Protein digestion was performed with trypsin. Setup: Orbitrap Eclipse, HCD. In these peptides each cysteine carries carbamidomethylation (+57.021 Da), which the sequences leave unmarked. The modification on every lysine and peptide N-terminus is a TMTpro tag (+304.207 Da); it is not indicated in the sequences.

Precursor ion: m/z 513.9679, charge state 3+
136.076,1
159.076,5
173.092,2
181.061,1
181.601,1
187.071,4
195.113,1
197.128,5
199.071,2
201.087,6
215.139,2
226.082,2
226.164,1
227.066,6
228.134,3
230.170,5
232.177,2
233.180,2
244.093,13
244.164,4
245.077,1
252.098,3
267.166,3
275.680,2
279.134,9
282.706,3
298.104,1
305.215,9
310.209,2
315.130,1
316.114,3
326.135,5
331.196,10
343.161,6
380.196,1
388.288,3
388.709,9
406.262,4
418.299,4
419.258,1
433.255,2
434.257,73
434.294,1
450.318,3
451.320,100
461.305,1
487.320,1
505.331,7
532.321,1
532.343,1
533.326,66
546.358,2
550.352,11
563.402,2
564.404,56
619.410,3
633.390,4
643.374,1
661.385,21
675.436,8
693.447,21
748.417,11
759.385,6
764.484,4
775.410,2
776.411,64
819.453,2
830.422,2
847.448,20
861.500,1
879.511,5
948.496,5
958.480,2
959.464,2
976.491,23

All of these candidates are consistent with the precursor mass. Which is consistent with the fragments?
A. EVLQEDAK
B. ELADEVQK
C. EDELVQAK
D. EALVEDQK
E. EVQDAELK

Chosen: E (EVQDAELK).

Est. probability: 99%
Annotation:
- y1, 451.320
- y1²⁺, 226.164
- y2, 564.404
- y2²⁺, 282.706
- y3, 693.447
- y4, 764.484
- y5, 879.511
- b1, 434.257
- b2, 533.326
- b3, 661.385
- b4, 776.411
- b5, 847.448
- b6, 976.491
- y1-NH3, 434.294
- y3-H2O, 675.436
- y5-H2O, 861.500
- b3-H2O, 643.374
- b4-NH3, 759.385
- b5-NH3, 830.422
- b6-H2O, 958.480
- b6-NH3, 959.464
- a1, 406.262
- a2, 505.331
- a3, 633.390
- a4, 748.417
- a5, 819.453
- a6, 948.496
- int DA-CO, 159.076
- int AE-CO, 173.092
- int DA, 187.071
- int AE, 201.087
- int VQ, 228.134
- int QD, 244.093
- int DAE-H2O, 298.104
- int QDA, 315.130
- int DAE, 316.114
- int VQD, 343.161
- cleaved tag, 305.215